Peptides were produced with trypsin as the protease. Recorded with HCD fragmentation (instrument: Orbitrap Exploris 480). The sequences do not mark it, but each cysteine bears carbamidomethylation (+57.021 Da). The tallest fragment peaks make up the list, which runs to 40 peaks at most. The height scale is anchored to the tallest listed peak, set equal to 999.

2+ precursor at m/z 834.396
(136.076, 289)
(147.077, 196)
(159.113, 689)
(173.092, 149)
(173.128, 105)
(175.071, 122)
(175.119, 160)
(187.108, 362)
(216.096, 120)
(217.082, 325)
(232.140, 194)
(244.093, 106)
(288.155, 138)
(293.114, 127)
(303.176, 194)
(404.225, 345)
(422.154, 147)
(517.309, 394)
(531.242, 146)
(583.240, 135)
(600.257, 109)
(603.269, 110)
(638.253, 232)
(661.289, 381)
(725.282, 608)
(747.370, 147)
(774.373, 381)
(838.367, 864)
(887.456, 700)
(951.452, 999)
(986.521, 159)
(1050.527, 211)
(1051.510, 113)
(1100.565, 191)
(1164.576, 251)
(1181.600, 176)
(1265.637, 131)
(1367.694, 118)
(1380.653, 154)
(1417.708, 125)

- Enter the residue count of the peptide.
  The peptide has 15 residues.

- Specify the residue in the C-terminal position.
  Arginine (R).

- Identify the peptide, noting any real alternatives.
  SVTDTNVILSM[+15.9949]DNSR
Assignment confidence: very high

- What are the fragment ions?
  - 175.119: y1 +R
- 638.253: y5
- 725.282: y6 +S
- 838.367: y7 +L
- 951.452: y8 +I
- 1050.527: y9 +V
- 1164.576: y10 +N
- 1265.637: y11 +T
- 1380.653: y12 +D
- 187.108: b2 +SV
- 288.155: b3 +T
- 661.289: y6-CH4SO
- 774.373: y7-CH4SO
- 887.456: y8-CH4SO
- 986.521: y9-CH4SO
- 1100.565: y10-CH4SO
- 600.257: b6-H2O
- 159.113: a2
- 216.096: int. TN
- 217.082: int. TD

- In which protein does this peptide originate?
  Keratin, type II cytoskeletal 2 epidermal (KRT2, P35908), residues 327 to 341.

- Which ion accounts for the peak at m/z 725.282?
  It is y6 at m/z 725.282: the last 6 residues (SMDNSR), charge 1+.